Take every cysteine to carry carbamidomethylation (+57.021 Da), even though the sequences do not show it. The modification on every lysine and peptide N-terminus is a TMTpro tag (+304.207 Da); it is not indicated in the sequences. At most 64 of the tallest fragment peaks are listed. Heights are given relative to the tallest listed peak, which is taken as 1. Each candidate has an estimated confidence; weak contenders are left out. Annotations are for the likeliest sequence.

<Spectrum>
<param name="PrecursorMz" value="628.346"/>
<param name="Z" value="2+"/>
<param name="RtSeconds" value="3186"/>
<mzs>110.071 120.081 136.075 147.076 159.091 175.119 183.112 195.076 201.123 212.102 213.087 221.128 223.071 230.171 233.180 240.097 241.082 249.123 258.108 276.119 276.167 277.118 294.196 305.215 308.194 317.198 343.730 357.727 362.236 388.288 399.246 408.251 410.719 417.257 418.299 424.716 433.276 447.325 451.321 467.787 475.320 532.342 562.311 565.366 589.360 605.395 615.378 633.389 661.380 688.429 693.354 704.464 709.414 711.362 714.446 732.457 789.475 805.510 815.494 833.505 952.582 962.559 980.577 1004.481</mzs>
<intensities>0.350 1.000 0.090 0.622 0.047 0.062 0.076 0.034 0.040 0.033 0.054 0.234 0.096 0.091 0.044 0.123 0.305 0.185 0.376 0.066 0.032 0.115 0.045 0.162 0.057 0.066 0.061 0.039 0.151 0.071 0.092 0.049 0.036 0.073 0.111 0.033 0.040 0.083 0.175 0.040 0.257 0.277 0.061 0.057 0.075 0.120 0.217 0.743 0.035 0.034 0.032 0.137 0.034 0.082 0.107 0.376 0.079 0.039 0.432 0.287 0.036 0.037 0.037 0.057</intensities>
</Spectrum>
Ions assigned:
120.081 immonium F
147.076 y1
183.112 int. TV-H2O
201.123 int. TV
221.128 int. TF-CO
249.123 int. TF
258.108 y2-H2O
276.119 y2
277.118 int. FE
305.215 intact tag
362.236 b1
447.325 a2
475.320 b2
532.342 b3
605.395 a4
615.378 b4-H2O
633.389 b4
704.464 a5
714.446 b5-H2O
732.457 b5
805.510 a6
815.494 b6-H2O
833.505 b6
952.582 a7
962.559 b7-H2O
980.577 b7
Peptide candidates: {"GIGTVTFEQ": "99%"}
Monoisotopic mass: 1254.6781 Da
Matched intensity: 68%
Backbone bonds with an ion: 8 of 8
From protein: Heterogeneous nuclear ribonucleoprotein M (HNRNPM, P52272)
Residues: 245-253
Species: Homo sapiens
Neutral mass: 1254.677 Da
Peptide ends: one end was not made by the enzyme
Stretches of unproven order: none

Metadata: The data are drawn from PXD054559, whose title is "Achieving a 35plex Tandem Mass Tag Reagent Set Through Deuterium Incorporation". The sample was sourced from Homo sapiens. The sample: material: cells. Enzyme: trypsin. Fragmentation was done with HCD.